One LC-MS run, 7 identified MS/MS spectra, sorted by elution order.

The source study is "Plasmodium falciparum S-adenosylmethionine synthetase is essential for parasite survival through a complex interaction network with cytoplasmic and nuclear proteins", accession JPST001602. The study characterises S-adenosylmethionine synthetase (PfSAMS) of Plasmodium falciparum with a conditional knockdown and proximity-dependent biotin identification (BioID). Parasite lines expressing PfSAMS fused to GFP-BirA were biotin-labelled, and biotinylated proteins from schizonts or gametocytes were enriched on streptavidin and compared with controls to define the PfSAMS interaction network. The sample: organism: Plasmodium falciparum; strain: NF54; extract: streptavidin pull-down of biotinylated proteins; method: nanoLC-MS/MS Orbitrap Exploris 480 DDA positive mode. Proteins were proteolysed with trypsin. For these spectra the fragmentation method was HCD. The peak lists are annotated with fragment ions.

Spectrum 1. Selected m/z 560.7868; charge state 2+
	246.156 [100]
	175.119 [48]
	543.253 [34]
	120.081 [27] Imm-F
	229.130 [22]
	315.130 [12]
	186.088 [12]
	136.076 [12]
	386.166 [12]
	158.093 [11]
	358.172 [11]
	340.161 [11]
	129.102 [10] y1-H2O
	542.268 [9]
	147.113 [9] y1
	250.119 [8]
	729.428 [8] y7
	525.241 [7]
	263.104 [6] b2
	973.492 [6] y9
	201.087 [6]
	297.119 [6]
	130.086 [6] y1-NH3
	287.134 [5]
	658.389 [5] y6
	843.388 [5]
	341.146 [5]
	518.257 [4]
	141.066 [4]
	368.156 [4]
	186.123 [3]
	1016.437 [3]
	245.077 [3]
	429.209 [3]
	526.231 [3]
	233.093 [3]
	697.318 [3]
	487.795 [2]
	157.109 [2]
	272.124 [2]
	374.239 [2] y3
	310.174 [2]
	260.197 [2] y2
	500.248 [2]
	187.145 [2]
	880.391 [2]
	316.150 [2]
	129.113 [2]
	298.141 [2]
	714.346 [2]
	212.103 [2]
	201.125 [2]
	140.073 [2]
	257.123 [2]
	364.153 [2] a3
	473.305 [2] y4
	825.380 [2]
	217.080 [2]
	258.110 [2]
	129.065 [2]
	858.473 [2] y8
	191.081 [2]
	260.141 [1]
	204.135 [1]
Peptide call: FDEAGQVNLK (0.99)
Mass error: +2.7 ppm | Backbone bonds with an ion: 8 of 9 | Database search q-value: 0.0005

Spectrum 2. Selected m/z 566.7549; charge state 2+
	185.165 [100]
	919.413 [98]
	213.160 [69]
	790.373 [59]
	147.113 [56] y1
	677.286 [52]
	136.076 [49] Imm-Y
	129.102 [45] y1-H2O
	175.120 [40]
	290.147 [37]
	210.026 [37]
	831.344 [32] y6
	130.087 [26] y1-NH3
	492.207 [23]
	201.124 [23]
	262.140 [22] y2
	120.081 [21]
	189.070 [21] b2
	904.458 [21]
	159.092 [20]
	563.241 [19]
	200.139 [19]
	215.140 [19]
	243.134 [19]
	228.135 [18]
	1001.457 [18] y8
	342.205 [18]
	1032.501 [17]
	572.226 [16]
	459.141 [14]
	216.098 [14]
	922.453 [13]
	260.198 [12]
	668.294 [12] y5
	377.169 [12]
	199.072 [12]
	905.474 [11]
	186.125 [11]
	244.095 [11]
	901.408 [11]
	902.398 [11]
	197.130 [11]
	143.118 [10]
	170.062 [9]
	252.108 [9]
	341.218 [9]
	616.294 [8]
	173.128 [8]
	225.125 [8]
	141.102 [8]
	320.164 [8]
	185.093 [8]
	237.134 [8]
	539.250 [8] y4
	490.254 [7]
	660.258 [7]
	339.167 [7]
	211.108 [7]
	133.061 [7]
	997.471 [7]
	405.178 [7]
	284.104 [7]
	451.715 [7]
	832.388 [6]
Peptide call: MGIYENYDK (0.99)
Mass error: +4.0 ppm | Backbone bonds with an ion: 7 of 8 | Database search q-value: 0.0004

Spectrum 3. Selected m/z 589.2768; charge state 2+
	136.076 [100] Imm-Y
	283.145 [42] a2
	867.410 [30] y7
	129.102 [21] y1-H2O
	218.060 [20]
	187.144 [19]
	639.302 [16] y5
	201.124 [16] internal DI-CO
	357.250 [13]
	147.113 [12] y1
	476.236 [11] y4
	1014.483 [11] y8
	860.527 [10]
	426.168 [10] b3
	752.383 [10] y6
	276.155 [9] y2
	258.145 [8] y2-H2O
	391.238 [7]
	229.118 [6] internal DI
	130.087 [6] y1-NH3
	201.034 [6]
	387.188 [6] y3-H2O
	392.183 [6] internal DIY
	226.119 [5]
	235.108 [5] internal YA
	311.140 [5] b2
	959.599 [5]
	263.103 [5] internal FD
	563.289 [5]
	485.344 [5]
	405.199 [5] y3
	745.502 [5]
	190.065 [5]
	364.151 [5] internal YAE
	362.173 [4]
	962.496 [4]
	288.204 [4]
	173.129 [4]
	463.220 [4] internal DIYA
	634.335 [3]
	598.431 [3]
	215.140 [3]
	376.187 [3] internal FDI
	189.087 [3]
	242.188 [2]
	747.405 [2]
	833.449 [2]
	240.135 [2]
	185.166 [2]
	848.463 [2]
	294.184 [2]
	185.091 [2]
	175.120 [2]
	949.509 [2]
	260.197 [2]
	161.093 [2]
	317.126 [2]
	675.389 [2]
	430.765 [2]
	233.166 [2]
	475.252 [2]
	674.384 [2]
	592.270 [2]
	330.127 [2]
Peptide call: YFDIYAEEK (0.99)
Mass error: +4.4 ppm | Backbone bonds with an ion: 8 of 8 | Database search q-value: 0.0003
Probable co-eluting peptide: GC[Carbamidomethyl]VDFIKPLK (2+, m/z 588.83): b2 218.060, y2 260.197, b3 317.126, y3 357.250, y4 485.344, y5 598.431, y6 745.502, y7 860.527, y8 959.599

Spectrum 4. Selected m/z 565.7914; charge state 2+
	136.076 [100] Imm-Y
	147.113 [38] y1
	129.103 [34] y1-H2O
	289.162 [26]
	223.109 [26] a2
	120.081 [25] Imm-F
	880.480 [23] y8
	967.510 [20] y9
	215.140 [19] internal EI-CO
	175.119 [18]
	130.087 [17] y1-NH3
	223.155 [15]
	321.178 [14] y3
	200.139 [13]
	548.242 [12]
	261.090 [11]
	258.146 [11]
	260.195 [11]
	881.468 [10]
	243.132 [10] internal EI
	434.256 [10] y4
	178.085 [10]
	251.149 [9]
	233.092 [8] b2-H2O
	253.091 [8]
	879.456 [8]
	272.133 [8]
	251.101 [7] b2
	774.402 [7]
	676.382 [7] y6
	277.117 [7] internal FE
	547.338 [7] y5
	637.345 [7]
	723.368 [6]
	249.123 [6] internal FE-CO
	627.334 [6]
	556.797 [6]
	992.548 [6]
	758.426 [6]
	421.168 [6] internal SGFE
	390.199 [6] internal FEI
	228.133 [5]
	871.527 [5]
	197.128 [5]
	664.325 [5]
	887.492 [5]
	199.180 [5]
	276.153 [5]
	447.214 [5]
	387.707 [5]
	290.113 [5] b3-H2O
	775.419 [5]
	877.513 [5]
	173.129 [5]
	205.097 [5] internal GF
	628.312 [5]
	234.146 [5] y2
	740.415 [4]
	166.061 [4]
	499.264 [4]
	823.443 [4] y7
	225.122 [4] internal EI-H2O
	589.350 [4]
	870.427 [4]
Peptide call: YSGFEIISSK (0.99)
Mass error: +2.4 ppm | Backbone bonds with an ion: 9 of 9 | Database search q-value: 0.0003

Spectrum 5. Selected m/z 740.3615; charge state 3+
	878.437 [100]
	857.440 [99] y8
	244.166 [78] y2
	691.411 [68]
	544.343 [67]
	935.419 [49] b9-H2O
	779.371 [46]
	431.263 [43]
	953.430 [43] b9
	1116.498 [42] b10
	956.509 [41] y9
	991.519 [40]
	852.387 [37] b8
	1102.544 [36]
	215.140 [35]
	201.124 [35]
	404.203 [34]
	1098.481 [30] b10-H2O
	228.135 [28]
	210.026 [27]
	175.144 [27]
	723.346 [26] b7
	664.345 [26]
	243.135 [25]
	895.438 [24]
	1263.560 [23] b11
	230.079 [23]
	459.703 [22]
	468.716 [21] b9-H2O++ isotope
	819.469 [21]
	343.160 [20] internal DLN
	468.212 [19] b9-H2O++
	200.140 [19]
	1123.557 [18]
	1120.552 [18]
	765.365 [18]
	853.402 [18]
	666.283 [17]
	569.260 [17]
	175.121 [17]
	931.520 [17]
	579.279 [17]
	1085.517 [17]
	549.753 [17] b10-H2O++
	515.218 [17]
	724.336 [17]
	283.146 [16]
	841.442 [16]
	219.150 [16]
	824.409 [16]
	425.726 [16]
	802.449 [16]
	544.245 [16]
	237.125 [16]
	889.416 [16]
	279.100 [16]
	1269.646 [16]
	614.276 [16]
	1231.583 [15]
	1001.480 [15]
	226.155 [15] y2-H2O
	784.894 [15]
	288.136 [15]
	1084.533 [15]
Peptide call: GVHSDLNETYFVGDINDVPK (0.90)
Mass error: +3.8 ppm | Backbone bonds with an ion: 7 of 19 | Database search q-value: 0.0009

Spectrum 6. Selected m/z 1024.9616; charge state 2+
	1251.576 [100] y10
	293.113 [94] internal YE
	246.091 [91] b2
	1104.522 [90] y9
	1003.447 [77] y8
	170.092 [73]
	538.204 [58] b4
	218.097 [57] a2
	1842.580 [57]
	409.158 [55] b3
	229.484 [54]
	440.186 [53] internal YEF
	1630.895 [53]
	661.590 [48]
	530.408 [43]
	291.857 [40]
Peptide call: NMYEFIFTGMDNYLYK (0.90)
Mass error: +1.3 ppm | Backbone bonds with an ion: 6 of 15 | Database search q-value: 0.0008

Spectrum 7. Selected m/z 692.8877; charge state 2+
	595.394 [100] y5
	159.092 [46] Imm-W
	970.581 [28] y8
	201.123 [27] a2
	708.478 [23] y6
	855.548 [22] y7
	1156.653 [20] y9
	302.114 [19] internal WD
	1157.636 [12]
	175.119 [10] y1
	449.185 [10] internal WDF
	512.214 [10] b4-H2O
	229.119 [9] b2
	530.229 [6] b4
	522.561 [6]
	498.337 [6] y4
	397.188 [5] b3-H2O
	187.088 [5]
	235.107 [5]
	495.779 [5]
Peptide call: EVWDFLPPIIR (0.99)
Mass error: +4.2 ppm | Backbone bonds with an ion: 7 of 10 | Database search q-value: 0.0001